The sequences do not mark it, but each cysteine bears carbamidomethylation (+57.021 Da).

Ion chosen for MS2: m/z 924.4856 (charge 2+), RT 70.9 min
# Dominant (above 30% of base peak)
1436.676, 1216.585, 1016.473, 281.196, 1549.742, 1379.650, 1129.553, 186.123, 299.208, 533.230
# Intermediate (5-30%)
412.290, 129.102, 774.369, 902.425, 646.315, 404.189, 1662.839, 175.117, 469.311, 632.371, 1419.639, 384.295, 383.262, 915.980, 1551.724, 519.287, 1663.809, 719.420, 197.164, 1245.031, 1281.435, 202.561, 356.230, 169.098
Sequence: GKLLGYSINQQIENDR (confidence 0.99)
Formula: C79H130N24O27; Explained intensity: 85%; Cleavages seen: 13 of 15
Peak identities:
1436.676  y12+
1216.585  y10+
1016.473  y8+
281.196  b3-H2O+
1549.742  y13+
1379.650  y11+
1129.553  y9+
186.123  b2+
299.208  b3+
533.230  y4+
412.290  b4+
774.369  y6+
902.425  y7+
646.315  y5+
404.189  y3+
1662.839  y14+
175.117  y1+
469.311  b5+
632.371  b6+
1419.639  y12-NH3+
384.295  a4+
915.980  precursor-NH3++
169.098  b2-NH3+

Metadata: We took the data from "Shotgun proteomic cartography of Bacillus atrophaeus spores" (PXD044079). Sampled organism(s): Bacillus atrophaeus ATCC 9372. The peptides come from proteins digested with trypsin. Tandem mass spectra were obtained on Q Exactive HF.